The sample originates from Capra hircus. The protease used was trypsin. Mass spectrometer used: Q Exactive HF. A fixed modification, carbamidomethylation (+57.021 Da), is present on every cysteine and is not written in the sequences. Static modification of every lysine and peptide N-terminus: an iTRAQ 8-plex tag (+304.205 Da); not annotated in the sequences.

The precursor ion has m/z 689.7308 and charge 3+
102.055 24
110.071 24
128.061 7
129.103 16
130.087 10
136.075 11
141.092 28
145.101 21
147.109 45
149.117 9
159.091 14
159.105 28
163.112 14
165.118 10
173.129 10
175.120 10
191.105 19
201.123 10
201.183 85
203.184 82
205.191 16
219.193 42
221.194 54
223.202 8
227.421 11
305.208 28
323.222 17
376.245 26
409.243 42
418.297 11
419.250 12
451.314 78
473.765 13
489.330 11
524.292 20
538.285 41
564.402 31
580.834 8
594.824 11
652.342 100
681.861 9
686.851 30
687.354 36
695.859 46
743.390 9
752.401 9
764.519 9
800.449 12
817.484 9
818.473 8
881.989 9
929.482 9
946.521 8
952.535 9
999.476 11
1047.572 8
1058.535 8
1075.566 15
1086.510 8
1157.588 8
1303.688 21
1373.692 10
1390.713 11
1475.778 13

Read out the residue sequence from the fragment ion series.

Converting the precursor at m/z 689.7308 (3+) to neutral mass gives 2066.171 Da.

y ions, from the C-terminus, starting at water plus a proton (19.018):
y1 451.314: +432.296 = K(+304.21)
y2 564.402: +113.088 = L/I
y4 764.519: +200.117 = a gap that could be L/I + S, or T + V
From the end of the y ladder to the whole peptide (MH+): 1302.66 = an open gap

b ladder as read from the N-terminus, with a proton (1.007) as the base:
b1 376.245: +375.238 = A with the terminal +304.21
b2 489.330: +113.085 = L/I
b? 817.484: +328.154 = an open gap
b? 946.521: +129.037 = E
b? 1075.566: +129.045 = E
b? 1303.688: +228.122 = a gap that could be D + L/I, or E + V
b? 1390.713: +87.025 = S
The gap from the last b ion to the whole peptide (MH+, less water) is 658.45, which corresponds to an open gap

Between the cleavages of b 1390.713 and y 564.402, by the precursor mass: 113.07 = L/I

Together the steps give AL(328.154 Da)EE(228.122 Da)SLLK, with each open stretch written as its mass. Mass does not tell L from I, so L stands for either.

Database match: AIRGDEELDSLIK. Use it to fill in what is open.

- RGD: calculated 328.150, observed 328.154
- LD: calculated 228.111, observed 228.122
The whole peptide comes to 2066.183 Da, against 2066.171 measured.

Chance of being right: 0.99
Assignments:
451.314  y1
564.402  y2
764.519  y4
376.245  b1
489.330  b2
323.222  b3(2+)
817.484  b5
409.243  b5(2+)
946.521  b6
473.765  b6(2+)
1075.566  b7
538.285  b7(2+)
594.824  b8(2+)
1303.688  b9
652.342  b9(2+)
1390.713  b10
695.859  b10(2+)
752.401  b11(2+)
800.449  b5-17
929.482  b6-17
1058.535  b7-17
1373.692  b10-17
686.851  b10-18(2+)
687.354  b10-17(2+)
743.390  b11-18(2+)
1047.572  a7
173.129  int(SL-28)
201.123  int(SL)
102.055  E immonium